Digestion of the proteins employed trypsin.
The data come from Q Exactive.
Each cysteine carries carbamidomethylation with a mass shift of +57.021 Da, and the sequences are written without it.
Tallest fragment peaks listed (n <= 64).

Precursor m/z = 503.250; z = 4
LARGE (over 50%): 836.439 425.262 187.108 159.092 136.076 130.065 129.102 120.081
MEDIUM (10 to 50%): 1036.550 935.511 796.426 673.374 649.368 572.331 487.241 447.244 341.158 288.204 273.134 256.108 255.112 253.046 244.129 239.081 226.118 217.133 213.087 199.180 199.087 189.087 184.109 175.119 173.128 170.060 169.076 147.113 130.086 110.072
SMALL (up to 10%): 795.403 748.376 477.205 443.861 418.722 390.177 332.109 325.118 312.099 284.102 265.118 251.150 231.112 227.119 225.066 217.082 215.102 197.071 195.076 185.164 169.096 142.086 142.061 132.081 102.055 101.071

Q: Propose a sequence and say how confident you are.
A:
  NWDVSEDKTVYTFHLR (confidence 99%)

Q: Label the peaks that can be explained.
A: 175.12 (y1), 288.20 (y2), 425.26 (y3), 572.33 (y4), 673.37 (y5), 836.44 (y6), 418.72 (y6^2), 935.51 (y7), 1036.55 (y8), 748.38 (y12^2), 284.10 (b2-17), 273.13 (a2), 169.10 (internal VS-18), 187.11 (internal VS), 189.09 (internal SE-28), 215.10 (internal DV), 217.08 (internal SE), 244.13 (internal DK), 251.15 (internal HL), 265.12 (internal YT), 332.11 (internal SED), 102.06 (E immonium), 110.07 (H immonium), 120.08 (F immonium), 136.08 (Y immonium), 159.09 (W immonium)

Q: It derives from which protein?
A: Peptide ABC transporter substrate-binding protein (FUT82_11305, A0AAE6IUE4, Treponema phagedenis), residues 86 to 101 (not unique: other genes encoding it, 1).

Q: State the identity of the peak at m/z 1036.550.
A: That's y8 at m/z 1036.550, in other words the last 8 residues (TVYTFHLR), charge 1+.

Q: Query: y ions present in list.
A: y1, y2, y3, y4, y5, y6, y7, y8 and y12.